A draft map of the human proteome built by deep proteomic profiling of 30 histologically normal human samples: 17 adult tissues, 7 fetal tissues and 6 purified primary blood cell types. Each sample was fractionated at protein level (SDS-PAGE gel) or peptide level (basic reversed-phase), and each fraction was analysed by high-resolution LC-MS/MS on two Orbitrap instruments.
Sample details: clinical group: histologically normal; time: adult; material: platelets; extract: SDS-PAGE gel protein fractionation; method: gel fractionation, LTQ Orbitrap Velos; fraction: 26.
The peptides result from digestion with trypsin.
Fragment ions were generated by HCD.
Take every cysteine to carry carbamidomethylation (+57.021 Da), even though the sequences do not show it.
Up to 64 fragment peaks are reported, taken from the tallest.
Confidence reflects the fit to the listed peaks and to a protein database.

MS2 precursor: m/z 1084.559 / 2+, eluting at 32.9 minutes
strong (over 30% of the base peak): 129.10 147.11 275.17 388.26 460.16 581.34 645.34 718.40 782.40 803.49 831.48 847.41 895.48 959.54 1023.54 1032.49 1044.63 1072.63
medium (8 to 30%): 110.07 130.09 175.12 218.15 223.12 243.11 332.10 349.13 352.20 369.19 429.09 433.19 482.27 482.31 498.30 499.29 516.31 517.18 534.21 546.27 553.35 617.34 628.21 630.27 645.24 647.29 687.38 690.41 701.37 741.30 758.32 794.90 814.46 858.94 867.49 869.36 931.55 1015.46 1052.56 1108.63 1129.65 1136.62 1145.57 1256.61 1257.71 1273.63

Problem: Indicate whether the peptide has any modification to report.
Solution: Yes, it bears oxidation on M1.

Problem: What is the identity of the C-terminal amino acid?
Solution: Lysine [K].

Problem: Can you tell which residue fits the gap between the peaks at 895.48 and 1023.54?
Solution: The step is 128.06; glutamine (Q) has residue mass 128.06 and matches it.

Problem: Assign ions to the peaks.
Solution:
147.11 y_1 +K
218.15 y_2 +A
275.17 y_3 +G
388.26 y_4 +I
516.31 y_5 +Q
687.38 y_7 +GN
847.41 y_8 +C
1032.49 y_10 +GQ
1145.57 y_11 +I
1273.63 y_12 +Q
433.19 b_3 +M(ox)RE
546.27 b_4 +I
645.34 b_5 +V
782.40 b_6 +H
895.48 b_7 +I
1023.54 b_8 +Q
1136.62 b_9 +I
129.10 y_1-H2O
130.09 y_1-NH3
499.29 y_5-NH3
1015.46 y_10-NH3
1256.61 y_12-NH3
369.19 b_3-CH4SO
482.27 b_4-CH4SO
581.34 b_5-CH4SO
718.40 b_6-CH4SO
831.48 b_7-CH4SO
959.54 b_8-CH4SO
1072.63 b_9-CH4SO
1129.65 b_10-CH4SO
1257.71 b_11-CH4SO
617.34 a_5
867.49 a_7
1108.63 a_9
1052.56 prec-CH4SO^2
332.10 int CGN
460.16 int QCGN
498.30 int REIV
110.07 imm H

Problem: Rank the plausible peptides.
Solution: M(ox)REIVHIQIGQCGNQIGAK, 0.99